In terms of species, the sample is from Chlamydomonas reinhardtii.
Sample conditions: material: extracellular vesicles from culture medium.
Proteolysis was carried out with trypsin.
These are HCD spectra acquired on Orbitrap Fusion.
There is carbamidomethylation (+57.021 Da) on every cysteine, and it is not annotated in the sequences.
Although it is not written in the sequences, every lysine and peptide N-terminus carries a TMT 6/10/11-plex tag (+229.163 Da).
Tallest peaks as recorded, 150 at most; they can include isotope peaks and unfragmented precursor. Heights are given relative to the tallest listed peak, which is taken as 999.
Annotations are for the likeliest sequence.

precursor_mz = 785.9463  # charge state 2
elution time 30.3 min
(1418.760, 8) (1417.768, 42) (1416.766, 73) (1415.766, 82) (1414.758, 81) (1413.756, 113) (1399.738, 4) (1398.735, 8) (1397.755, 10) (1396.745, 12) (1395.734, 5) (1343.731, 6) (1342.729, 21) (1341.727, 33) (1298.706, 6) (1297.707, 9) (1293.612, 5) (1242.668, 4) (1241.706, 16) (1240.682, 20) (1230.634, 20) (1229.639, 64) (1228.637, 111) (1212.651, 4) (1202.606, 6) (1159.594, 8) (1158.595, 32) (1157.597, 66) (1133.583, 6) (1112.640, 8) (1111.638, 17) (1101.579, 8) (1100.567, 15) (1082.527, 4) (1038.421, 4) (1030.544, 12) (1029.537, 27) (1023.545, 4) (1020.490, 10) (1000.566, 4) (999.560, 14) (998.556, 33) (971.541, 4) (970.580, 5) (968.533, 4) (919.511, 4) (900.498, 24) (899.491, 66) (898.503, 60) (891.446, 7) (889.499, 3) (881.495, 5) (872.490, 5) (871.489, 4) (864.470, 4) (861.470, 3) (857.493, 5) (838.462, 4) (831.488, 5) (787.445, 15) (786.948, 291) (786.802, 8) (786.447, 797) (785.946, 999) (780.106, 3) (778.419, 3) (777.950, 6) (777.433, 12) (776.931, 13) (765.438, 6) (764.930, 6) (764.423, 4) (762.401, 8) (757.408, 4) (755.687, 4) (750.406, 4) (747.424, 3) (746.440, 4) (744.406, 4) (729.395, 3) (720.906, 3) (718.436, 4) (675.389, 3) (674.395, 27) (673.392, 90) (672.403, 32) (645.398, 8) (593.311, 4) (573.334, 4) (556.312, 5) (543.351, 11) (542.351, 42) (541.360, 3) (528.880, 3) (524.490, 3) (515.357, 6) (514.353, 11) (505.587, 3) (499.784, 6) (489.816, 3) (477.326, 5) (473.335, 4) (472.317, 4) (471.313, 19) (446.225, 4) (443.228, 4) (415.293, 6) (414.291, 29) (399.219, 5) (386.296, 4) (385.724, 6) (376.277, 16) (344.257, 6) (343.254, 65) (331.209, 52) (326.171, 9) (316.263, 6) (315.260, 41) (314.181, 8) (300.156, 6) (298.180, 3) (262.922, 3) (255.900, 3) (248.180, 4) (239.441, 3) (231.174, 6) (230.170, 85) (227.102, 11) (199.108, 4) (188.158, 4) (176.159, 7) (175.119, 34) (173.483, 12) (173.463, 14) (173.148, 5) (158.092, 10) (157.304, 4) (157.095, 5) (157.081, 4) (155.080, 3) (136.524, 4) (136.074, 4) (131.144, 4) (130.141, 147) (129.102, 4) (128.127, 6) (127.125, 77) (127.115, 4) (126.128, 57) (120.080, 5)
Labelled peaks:
175.119	y1
331.209	y3
573.334	y5
672.403	y6
898.503	y8
1029.537	y9
1157.597	y11
1228.637	y12
343.254	b1
414.291	b2
471.313	b3
542.351	b4
673.392	b5
899.491	b7
998.556	b8
1111.638	b9
1240.682	b10
1297.707	b11
158.092	y1-17
314.181	y3-17
443.228	y4-17
556.312	y5-17
315.260	a1
386.296	a2
514.353	a4
645.398	a5
871.489	a7
785.946	precursor^2
199.108	int(PE-28)
227.102	int(PE)
300.156	int(LEG)
326.171	int(PEV)
230.170	tag ion
126.128	reporter
127.125	reporter
128.127	reporter
130.141	reporter
131.144	reporter
231.174	tag ion M+1
316.263	a1 M+1
344.257	b1 M+1
415.293	b2 M+1
472.317	b3 M+1
515.357	a4 M+1
543.351	b4 M+1
674.395	b5 M+1
786.447	precursor^2 M+1
786.948	precursor^2 M+2
787.445	precursor^2 M+3
900.498	b7 M+1
999.560	b8 M+1
1000.566	b8 M+2
1030.544	y9 M+1
1112.640	b9 M+1
1158.595	y11 M+1
1159.594	y11 M+2
1229.639	y12 M+1
1230.634	y12 M+2
1298.706	b11 M+1
Plausible peptides:
- LAGAMPEVLEGVR (secure)
Modifications: only the fixed ones
Formula: C66[13C]4H120N17[15N]O20S
Theoretical neutral mass: 1569.8752 Da
Mass error: +1.8 ppm
Backbone bonds with an ion: 11 of 12
Protein: Clathrin adaptor alpha/beta/gamma-adaptin appendage Ig-like subdomain domain-containing protein (CHLRE_12g488850v5, A0A2K3D282)
Position in protein: 374-386
Species: Chlamydomonas reinhardtii
Neutral mass: 1569.878 Da